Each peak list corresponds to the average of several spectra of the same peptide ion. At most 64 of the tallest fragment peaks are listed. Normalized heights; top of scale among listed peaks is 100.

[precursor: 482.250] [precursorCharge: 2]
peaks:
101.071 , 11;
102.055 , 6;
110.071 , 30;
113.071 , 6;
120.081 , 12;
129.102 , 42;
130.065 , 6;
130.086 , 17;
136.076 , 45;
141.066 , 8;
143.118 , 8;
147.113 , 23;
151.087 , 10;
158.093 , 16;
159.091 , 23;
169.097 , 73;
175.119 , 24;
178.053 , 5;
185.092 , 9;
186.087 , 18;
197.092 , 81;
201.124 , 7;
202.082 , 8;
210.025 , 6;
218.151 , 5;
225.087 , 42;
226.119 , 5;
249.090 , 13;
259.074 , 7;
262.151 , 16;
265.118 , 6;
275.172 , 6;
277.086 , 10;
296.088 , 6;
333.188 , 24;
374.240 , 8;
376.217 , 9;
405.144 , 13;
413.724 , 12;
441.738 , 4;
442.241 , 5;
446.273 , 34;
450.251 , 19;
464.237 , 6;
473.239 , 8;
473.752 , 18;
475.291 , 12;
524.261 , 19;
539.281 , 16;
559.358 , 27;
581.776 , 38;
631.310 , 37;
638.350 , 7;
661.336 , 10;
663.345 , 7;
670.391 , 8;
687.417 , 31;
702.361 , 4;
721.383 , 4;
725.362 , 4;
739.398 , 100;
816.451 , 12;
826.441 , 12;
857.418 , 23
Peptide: M[Oxidation]EQILASR [0.99]
Modified residues: oxidation on M1
Calculated mass: 962.4855 Da
From protein: Lipoprotein NlpI (nlpI, P0AFB1)
Organism: Escherichia coli
Peak identities:
- y1, 175.119
- y2, 262.151
- y3, 333.188
- y4, 446.273
- y5, 559.358
- y6, 687.417
- y7, 816.451
- b2, 277.086
- b3, 405.144
- b5, 631.310
- y1-NH3, 158.093
- y6-NH3, 670.391
- b2-H2O, 259.074
- b6-CH4SO, 638.350
- a2, 249.090
- parent-CH4SO++, 450.251
- imm(Q), 101.071
- imm(E), 102.055

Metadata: This sample is of Escherichia coli origin. Dissociation method: HCD.